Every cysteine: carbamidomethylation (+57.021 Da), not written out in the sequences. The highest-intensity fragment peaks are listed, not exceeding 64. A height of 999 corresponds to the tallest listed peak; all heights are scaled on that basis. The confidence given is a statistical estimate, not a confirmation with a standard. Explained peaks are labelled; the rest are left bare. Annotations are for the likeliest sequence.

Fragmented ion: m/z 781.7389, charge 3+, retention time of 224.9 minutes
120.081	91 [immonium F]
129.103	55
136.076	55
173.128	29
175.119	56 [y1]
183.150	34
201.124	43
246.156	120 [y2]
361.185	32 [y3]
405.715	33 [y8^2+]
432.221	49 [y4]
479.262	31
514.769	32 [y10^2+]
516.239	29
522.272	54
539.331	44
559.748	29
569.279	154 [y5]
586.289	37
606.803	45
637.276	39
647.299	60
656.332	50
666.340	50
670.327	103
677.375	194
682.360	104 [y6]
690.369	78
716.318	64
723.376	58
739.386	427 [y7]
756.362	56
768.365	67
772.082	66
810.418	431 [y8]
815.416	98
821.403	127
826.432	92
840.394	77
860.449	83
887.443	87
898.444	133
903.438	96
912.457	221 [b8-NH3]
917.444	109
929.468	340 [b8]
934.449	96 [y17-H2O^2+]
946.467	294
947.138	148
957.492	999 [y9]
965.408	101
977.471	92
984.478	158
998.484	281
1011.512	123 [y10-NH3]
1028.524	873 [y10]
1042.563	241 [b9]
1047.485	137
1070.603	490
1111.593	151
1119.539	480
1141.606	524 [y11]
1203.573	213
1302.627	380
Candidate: KVVMLDENLCLAFAGLHADAR
P(correct): 99%
Formula: C102H167N29O30S2
Intensity explained: 49%
Cleavages seen: 13 of 20
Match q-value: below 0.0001
Protein: Proteasome subunit alpha type (BN1205_076410, B9PL62)
Organism: Toxoplasma gondii

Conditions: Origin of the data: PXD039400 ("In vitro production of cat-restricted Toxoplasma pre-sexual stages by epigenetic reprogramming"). Species listed for the study: Homo sapiens and Toxoplasma gondii RH. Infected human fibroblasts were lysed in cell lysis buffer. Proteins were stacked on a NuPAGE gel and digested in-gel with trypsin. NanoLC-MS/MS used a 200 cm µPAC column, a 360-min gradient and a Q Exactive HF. Sample conditions: strain: RH AP2XII-1 mAID / AP2XI-2 mAID; material: infected human foreskin fibroblast cells; genotype: AP2XII-1 and AP2XI-2 conditional double knockdown (auxin-inducible degron); treatment: indole-3-acetic acid (AP2 depletion); time: 48 h; medium: DMEM with 10% fetal bovine serum. Proteins were digested with trypsin. Instrument: Q Exactive HF.